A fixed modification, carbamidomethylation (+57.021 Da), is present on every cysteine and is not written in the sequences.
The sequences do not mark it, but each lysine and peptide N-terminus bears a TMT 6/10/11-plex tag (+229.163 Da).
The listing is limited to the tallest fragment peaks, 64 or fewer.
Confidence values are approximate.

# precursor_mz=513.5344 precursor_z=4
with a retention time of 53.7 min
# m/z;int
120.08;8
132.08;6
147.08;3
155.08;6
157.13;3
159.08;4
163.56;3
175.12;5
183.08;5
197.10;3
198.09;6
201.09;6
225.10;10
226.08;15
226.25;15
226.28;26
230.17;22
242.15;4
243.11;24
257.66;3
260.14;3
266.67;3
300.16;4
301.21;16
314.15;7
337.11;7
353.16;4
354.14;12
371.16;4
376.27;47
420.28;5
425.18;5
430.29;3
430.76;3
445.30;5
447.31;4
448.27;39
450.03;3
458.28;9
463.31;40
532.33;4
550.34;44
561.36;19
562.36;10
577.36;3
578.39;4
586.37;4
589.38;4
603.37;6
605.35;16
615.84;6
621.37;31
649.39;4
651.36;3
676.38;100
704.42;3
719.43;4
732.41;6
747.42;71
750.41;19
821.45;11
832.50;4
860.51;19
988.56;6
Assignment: AFLDALQNQAEASSK
How sure: 0.99
Alternatives: none close
Mods: only the fixed ones
Molecular formula: C84[13C]8H149N21[15N]2O29
Monoisotopic mass: 2050.1101 Da
Mass error: -0.8 ppm
Explained intensity: 72%
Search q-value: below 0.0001
Protein match: Heat shock protein 75 kDa, mitochondrial (TRAP1, Q12931)
Position in protein: 182-196
Protein's organism: Homo sapiens
Neutral mass: 2050.108 Da
Stretches of unproven order: N8-Q9
Fragment assignments: F immonium 120.08, AS internal 159.08, AE-H2O internal 183.08, AE internal 201.09, intact tag 230.17, LQ internal 242.15, QN internal 243.11, y3-H2O^2 266.67, b1 301.21, NQA internal 314.15, QNQ internal 371.16, y1 376.27, a2 420.28, y2-H2O 445.30, b2 448.27, y2 463.31, y3-H2O 532.33, y3 550.34, b3 561.36, y4-H2O 603.37, y4 621.37, b4 676.38, y5-H2O 732.41, b5 747.42, y5 750.41, y6 821.45, b6 860.51, b7 988.56

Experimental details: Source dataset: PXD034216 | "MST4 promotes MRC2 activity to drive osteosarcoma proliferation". Sample origin: Homo sapiens. Recorded for this sample: strain: SaOS-2; material: osteosarcoma cells; tmt mix: MST4 overexpression and empty vector control, three replicates each. Proteins were digested with trypsin. Spectra were acquired by HCD fragmentation; the instrument was Orbitrap Fusion.